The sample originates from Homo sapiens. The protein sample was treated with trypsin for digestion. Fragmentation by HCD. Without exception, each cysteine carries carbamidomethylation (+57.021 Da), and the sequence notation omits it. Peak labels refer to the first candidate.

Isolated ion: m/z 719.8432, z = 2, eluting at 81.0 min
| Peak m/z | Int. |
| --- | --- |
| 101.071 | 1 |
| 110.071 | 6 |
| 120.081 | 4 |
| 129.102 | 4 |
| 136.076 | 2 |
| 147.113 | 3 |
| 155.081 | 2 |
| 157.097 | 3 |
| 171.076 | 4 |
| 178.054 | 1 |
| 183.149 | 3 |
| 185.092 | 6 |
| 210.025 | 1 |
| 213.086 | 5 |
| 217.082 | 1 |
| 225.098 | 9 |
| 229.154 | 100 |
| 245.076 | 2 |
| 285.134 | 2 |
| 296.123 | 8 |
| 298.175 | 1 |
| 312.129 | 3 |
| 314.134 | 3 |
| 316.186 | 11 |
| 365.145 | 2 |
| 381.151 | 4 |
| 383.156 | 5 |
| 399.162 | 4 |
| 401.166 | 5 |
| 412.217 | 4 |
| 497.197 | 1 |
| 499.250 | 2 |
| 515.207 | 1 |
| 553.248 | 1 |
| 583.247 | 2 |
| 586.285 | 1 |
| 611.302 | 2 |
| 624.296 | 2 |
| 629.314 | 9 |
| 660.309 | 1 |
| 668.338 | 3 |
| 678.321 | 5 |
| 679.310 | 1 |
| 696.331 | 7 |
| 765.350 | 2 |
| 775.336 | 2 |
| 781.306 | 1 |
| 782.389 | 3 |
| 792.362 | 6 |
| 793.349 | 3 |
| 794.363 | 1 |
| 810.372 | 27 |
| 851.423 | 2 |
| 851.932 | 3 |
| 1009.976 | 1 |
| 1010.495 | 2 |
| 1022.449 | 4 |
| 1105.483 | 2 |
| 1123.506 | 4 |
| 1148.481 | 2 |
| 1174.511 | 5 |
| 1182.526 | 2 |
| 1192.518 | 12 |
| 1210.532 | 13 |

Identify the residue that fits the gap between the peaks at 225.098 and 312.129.
The separation is 87.031, consistent with serine (S) at residue mass 87.032.

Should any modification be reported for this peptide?
None to report.

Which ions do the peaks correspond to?
y2 = 229.154, y3 = 316.186, y6 = 629.314, b2 = 225.098, b3 = 312.129, b4 = 399.162, b6 = 583.247, b7 = 696.331, b8 = 810.372, b10 = 1022.449, b11 = 1123.506, b12 = 1210.532, y3-H2O = 298.175, y6-H2O = 611.302, b4-H2O = 381.151, b7-H2O = 678.321, b8-H2O = 792.362, b8-NH3 = 793.349, b11-H2O = 1105.483, b11-H2O++ = 553.248, b12-H2O = 1192.518, a7 = 668.338, int SP-CO = 157.097, int SP = 185.092, int PD = 213.086, int DT = 217.082, int PDT-H2O = 296.123, int PDT = 314.134, int PDTS = 401.166, int PSLN = 412.217, int PSLNPD = 624.296, immonium H = 110.071

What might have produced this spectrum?
SHSSPSLNPDTSPI, 99%

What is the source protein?
PH and SEC7 domain-containing protein 3 (PSD3, Q9NYI0), residues 1009 to 1022.

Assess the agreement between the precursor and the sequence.
Referenced to the computed m/z of 719.8441, the error is -1.2 ppm.

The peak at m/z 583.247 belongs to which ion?
Peak at m/z 583.247, assigned b6: the first 6 residues (SHSSPS), charge 1+.